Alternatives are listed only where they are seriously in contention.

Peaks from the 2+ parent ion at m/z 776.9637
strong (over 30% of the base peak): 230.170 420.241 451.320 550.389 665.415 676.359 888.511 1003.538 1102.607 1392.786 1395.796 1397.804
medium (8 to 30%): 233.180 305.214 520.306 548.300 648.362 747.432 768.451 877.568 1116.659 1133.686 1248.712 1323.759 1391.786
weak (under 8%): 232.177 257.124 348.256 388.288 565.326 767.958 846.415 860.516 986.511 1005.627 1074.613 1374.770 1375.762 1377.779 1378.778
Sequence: [+304.2071]-DQQVLDVK[+304.2071] (0.99)
PTMs: a TMTpro tag on the N-terminus and a TMTpro tag on K8 | Molecular formula: C56[13C]14H119N13[15N]4O21 | Cleavages seen: 6 of 7 | Protein match: SUMO-activating enzyme subunit 2 (UBA2, Q9UBT2) | Location: 309-316 | Stretches of unproven order: V4-L5
Annotated peaks: internal-QQ 257.12; intact tag 305.21; b(1) 420.24; y(1) 451.32; a(2) 520.31; b(2) 548.30; y(2) 550.39; a(3) 648.36; y(3) 665.42; b(3) 676.36; precursor-18(2+) 767.96; precursor-17(2+) 768.45; a(5) 860.52; y(5) 877.57; b(5) 888.51; b(6)-17 986.51; b(6) 1003.54; y(6) 1005.63; a(7) 1074.61; b(7) 1102.61; y(7)-17 1116.66; y(7) 1133.69

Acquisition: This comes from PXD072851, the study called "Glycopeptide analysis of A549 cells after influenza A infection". Experimental condition: organism: Homo sapiens; influenza A virus; strain: A549; material: cells; fraction: F13. The protease used was trypsin. Fragmentation: HCD.